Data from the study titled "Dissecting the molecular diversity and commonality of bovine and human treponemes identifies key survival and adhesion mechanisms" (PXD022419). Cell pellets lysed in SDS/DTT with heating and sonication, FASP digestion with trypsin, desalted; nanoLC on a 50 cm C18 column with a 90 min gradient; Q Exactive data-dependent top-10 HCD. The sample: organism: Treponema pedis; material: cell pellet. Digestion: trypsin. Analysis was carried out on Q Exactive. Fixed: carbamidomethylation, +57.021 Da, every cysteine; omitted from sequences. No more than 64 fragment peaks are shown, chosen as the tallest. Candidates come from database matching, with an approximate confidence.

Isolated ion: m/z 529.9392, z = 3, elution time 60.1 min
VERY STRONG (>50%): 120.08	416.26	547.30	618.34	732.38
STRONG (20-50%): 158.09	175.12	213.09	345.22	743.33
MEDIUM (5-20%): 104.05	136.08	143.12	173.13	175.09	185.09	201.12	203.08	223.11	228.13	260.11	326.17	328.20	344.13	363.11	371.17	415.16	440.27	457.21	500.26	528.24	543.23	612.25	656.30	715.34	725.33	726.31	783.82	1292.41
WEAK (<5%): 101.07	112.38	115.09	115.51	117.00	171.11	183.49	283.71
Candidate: LPDMAQSLNAMAGLR, 0.99
Chemical formula: C66H114N20O21S2
Calculated mass: 1586.7909 Da
Precursor mass error: +3.1 ppm
Bond coverage: 11 of 14
Precursor neutral mass: 1586.796 Da
Order taken from the database: L1-D3, G13-L14
Annotated peaks:
- 101.07: imm. Q
- 104.05: imm. M
- 143.12: GL-CO internal
- 158.09: y1-NH3
- 171.11: GL internal
- 173.13: SL-CO internal
- 175.09: MA-CO internal
- 175.12: y1
- 185.09: PD-CO internal
- 201.12: SL internal
- 203.08: MA internal
- 213.09: PD internal
- 228.13: LN internal
- 260.11: MAG internal
- 326.17: b3
- 328.20: y3-NH3
- 344.13: PDM internal
- 345.22: y3
- 415.16: PDMA internal
- 416.26: y4
- 457.21: b4
- 500.26: a5
- 528.24: b5
- 543.23: PDMAQ internal
- 547.30: y5
- 618.34: y6
- 656.30: b6
- 715.34: y7-NH3
- 725.33: b7-H2O
- 726.31: b7-NH3
- 732.38: y7
- 743.33: b7